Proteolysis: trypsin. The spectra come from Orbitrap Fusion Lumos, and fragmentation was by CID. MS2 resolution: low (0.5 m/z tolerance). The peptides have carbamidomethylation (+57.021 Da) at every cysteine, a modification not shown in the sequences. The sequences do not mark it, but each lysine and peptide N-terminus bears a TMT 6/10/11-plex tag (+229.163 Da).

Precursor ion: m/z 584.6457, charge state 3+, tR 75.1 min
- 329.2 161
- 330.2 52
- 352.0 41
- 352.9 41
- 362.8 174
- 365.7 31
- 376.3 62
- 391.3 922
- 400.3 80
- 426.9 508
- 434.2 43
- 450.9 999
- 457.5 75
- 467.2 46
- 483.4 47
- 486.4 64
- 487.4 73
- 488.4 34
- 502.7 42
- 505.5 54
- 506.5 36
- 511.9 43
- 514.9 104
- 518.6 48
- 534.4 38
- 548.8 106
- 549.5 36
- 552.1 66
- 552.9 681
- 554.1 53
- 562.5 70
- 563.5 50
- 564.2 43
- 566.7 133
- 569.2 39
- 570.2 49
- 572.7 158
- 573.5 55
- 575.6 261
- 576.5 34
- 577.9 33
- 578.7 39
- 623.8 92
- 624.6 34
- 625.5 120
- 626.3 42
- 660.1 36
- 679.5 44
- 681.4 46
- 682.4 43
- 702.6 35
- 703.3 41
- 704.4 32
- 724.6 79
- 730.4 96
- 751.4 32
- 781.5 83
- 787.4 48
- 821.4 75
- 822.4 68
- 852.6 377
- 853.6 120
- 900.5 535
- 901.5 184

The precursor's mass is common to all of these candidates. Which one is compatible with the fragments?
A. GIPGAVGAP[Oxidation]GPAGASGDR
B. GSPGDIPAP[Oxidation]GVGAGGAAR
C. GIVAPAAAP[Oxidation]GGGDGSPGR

The answer is GIPGAVGAP[Oxidation]GPAGASGDR, option A.

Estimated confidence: probable
Ion assignments: 329.2 is y3-H2O, 362.8 is b6^2+, 391.3 is b7^2+, 400.3 is b2, 426.9 is b8^2+, 434.2 is y4, 450.9 is y10^2+, 486.4 is y11^2+, 514.9 is y12^2+, 625.5 is b5, 626.3 is b5 isotope, 730.4 is y8, 781.5 is b7, 787.4 is y9, 852.6 is b8, 853.6 is b8 isotope, 900.5 is y10, 901.5 is y10 isotope